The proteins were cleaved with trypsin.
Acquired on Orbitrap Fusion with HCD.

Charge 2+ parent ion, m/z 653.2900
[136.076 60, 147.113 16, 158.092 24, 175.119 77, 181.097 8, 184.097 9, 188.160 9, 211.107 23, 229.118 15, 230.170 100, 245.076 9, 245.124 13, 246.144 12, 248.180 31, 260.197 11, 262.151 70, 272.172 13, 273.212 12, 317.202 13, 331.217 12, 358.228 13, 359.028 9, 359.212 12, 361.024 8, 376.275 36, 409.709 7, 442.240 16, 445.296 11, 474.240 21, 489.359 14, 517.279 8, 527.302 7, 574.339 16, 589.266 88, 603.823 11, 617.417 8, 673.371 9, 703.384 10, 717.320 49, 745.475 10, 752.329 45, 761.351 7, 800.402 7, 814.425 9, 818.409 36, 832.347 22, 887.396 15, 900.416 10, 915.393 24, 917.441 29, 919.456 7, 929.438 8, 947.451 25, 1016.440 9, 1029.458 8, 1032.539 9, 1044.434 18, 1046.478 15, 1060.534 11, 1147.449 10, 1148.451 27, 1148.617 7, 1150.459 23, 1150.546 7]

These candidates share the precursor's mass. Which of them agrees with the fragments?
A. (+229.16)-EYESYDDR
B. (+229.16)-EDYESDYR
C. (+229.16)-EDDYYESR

C, (+229.16)-EDDYYESR.

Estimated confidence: 0.90
Labelled peaks: 230.170 (tag ion) | 589.266 (b3) | 175.119 (y1) | 262.151 (y2) | 136.076 (immonium Y) | 717.320 (y5) | 752.329 (b4) | 158.092 (y1-17) | 915.393 (b5) | 832.347 (y6) | 474.240 (b2) | 1044.434 (b6) | 887.396 (a5) | 245.124 (y2-17) | 359.212 (b1) | 331.217 (a1) | 1016.440 (a6)